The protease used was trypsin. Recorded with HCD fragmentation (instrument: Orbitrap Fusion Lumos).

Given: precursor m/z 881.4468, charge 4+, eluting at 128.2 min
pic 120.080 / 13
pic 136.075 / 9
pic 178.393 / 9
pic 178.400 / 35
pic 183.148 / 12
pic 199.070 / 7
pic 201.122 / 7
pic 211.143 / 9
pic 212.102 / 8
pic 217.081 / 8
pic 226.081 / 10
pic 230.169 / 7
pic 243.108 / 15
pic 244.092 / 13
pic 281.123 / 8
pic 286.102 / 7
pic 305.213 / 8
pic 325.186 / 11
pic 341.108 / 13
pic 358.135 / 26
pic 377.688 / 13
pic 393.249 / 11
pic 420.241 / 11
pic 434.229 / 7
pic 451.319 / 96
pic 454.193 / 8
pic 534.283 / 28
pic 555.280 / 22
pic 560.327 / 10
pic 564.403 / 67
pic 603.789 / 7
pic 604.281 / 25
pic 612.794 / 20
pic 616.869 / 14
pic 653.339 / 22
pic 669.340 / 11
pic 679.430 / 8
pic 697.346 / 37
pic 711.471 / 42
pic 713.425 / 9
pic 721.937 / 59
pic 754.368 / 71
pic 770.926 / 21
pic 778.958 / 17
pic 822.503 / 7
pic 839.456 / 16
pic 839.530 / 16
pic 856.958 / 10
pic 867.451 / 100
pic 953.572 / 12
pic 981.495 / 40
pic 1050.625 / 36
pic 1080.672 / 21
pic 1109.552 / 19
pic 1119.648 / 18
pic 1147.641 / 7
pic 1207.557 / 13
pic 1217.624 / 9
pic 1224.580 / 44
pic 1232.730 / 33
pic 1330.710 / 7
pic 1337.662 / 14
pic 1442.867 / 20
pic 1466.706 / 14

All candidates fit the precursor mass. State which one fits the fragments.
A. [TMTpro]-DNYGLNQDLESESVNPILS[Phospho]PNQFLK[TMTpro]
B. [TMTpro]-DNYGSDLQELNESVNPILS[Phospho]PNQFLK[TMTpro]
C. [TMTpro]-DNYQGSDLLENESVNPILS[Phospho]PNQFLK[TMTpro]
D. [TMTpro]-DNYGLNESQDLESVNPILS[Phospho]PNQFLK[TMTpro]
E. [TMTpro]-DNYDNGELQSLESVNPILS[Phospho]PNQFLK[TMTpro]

Option A.

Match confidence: confident, 99%
Annotation: imm F 120.080, imm Y 136.075, internal PI-CO 183.148, internal ES-H2O 199.070, internal PI 211.143, internal NP 212.102, internal ES 217.081, internal NQ 243.108, internal QD 244.092, whole tag 305.213, internal NPI 325.186, internal NQD 358.135, b1 420.241, y1 451.319, b2 534.283, y7-H3PO4(2+) 560.327, y2 564.403, y8-H3PO4(2+) 616.869, b3 697.346, y3 711.471, y10-H3PO4(2+) 721.937, b4 754.368, y10(2+) 770.926, y11-H3PO4(2+) 778.958, y4-NH3 822.503, a5 839.456, y4 839.530, precursor-H3PO4(4+) 856.958, b5 867.451, y5 953.572, b6 981.495, y6 1050.625, b7 1109.552, y7-H3PO4 1119.648, b8-NH3 1207.557, y7 1217.624, b8 1224.580, y8-H3PO4 1232.730, y8 1330.710, b9 1337.662, y10-H3PO4 1442.867, b10 1466.706